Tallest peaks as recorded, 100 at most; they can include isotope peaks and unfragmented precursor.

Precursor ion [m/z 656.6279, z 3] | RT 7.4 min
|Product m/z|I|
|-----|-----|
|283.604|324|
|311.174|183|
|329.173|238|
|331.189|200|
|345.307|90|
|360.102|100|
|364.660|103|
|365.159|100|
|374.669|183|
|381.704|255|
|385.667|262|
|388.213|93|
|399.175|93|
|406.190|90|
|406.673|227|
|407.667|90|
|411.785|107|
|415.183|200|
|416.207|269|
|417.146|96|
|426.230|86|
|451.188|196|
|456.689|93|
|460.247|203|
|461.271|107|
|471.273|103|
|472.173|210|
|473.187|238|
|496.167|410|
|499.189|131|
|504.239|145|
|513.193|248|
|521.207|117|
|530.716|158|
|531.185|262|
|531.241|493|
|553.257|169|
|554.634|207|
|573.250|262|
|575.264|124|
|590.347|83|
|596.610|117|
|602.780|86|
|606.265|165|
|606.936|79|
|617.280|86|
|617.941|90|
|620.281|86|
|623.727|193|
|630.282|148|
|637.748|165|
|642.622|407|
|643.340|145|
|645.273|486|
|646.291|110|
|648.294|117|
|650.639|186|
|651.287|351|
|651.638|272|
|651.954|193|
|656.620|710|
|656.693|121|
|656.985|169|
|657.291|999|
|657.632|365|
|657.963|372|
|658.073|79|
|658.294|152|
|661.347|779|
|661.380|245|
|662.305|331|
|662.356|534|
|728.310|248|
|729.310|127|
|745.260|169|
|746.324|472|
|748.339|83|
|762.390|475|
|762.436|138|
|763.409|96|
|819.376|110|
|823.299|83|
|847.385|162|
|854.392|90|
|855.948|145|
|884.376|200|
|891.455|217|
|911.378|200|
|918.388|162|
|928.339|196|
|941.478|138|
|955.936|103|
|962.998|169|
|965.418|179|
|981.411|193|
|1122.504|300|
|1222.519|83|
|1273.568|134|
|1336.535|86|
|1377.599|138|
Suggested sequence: RMQN(+0.98)NTTDDETAEKEGK - leaning, 70%; else RMQNN(+0.98)TTDDETAEKEGK - doubtful, 30%
Interpreted peaks (best match): y4 (461.27), y6 (661.35), y7 (762.39), y7 2+ (381.70), y8 (891.46), y11 (1222.52), y12 2+ (662.31), b3 (416.21), b4 (531.24), b5 (645.27), b6 (746.32), b7 (847.39), b16 2+ (911.38), y6-H2O (643.34), y11-H2O 2+ (602.78), b3-NH3 (399.18), b6-H2O (728.31), b6-H2O 2+ (364.66), b7-H2O 2+ (415.18), b8-NH3 2+ (473.19), a3 (388.21), a5 (617.28), a7 (819.38), parent 3+ (656.62), internal DDE (360.10), y6 isotope (662.36), b6-H2O isotope (729.31)

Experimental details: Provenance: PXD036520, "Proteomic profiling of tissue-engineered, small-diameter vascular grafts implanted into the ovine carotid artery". Source species: Ovis aries. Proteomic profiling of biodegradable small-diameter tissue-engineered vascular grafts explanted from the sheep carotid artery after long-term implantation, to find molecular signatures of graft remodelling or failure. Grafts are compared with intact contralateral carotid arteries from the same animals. The proteins were cleaved with trypsin. Instrument for these spectra: timsTOF Pro.